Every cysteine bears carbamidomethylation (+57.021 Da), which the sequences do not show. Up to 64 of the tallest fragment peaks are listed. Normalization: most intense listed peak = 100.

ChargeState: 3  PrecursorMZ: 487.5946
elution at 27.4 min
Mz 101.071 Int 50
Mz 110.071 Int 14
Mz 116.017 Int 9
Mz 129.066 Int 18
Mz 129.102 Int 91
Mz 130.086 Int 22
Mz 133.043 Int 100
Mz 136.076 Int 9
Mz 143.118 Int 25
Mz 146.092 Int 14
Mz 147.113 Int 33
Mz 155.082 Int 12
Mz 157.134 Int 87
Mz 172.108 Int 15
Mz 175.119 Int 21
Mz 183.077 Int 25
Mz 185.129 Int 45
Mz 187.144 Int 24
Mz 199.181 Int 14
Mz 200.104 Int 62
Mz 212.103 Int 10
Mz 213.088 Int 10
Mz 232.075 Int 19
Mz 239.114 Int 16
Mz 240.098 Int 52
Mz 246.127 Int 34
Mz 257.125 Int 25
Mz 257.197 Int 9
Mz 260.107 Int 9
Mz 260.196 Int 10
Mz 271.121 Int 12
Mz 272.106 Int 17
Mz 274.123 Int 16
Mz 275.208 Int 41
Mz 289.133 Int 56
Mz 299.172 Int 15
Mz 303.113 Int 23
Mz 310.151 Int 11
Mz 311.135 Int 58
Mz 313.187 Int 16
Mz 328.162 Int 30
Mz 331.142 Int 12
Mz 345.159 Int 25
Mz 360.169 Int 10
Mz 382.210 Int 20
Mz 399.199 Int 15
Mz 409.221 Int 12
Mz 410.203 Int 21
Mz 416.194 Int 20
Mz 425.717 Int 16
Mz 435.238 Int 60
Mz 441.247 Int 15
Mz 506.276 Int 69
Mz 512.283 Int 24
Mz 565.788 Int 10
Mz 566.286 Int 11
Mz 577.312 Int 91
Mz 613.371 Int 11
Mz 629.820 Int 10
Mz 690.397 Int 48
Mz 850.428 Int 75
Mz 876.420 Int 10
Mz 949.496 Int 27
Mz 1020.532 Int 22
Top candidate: LAQQAVCLAACKK
Match confidence: almost certain, 99%
Modifications: only the fixed ones
Elemental formula: C61H109N19O18S2
Explained intensity: 61%
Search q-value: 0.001
Precursor neutral mass: 1459.762 Da
Order not shown by the fragments: L1-A2
Assignments: immonium C(cam) 133.043 | y5 577.312 | y1-H2O 129.102 | a2 157.134 | y7 850.428 | y4 506.276 | y3 435.238 | immonium Q 101.071 | y6 690.397 | b2 185.129 | y2 275.208 | y1 147.113 | int. AQQ 328.162 | y8 949.496 | int. CLA 345.159 | b5 512.283 | int. AAC 303.113 | y9 1020.532 | y1-NH3 130.086 | int. CLAA 416.194 | b3 313.187 | y7++ 425.717 | int. AQQA 399.199 | b4 441.247 | int. QAV 299.172 | int. AVC 331.142 | y10-NH3++ 566.286 | int. ACK 360.169 | y2-H2O 257.197

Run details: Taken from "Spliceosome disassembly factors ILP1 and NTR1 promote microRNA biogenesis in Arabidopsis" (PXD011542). The sample comes from Arabidopsis thaliana. The proteins had been digested by trypsin. Data were collected with HCD fragmentation on LTQ Orbitrap Elite.